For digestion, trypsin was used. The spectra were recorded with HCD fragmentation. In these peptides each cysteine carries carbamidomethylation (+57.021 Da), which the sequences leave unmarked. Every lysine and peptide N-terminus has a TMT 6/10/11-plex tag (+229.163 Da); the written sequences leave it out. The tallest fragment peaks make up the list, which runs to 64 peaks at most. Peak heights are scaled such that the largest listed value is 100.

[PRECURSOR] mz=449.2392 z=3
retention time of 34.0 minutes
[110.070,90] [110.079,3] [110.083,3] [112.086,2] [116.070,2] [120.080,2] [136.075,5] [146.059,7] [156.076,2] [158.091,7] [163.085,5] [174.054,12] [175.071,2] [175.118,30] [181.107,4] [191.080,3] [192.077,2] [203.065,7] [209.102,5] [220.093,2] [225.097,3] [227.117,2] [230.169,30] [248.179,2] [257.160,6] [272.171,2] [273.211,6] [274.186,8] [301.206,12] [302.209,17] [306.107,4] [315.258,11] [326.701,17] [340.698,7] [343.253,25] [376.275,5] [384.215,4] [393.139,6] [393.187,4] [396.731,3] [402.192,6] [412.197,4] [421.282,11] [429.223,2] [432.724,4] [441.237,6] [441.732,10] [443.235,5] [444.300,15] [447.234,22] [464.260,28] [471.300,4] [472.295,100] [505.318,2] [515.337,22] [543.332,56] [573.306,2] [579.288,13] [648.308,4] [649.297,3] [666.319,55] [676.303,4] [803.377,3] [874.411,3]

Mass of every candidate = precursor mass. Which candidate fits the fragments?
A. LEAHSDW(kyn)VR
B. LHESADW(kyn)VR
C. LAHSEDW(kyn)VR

Answer: A, LEAHSDW(kyn)VR. Matched ions (b and y): 14 for A, 7 for B and 7 for C.

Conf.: 90%
Matched peaks: 110.070 (Imm-H), 112.086 (Imm-R-NH3), 158.091 (y1-NH3), 175.071 (int SD-CO), 175.118 (y1), 181.107 (int AH-CO), 203.065 (int SD), 209.102 (int AH), 225.097 (int HS), 230.169 (cleaved tag), 257.160 (y2-NH3), 274.186 (y2), 306.107 (int DW(kyn)), 315.258 (a1), 340.698 (b4++), 343.253 (b1), 384.215 (b5++), 393.139 (int SDW(kyn)), 393.187 (y6-H2O++), 402.192 (y6++), 432.724 (b6-H2O++), 441.732 (b6++), 443.235 (p-H2O+++), 444.300 (a2), 447.234 (y3-NH3), 464.260 (y3), 472.295 (b2), 515.337 (a3), 543.332 (b3), 579.288 (y4), 648.308 (y5-H2O), 649.297 (y5-NH3), 666.319 (y5), 803.377 (y6), 874.411 (y7)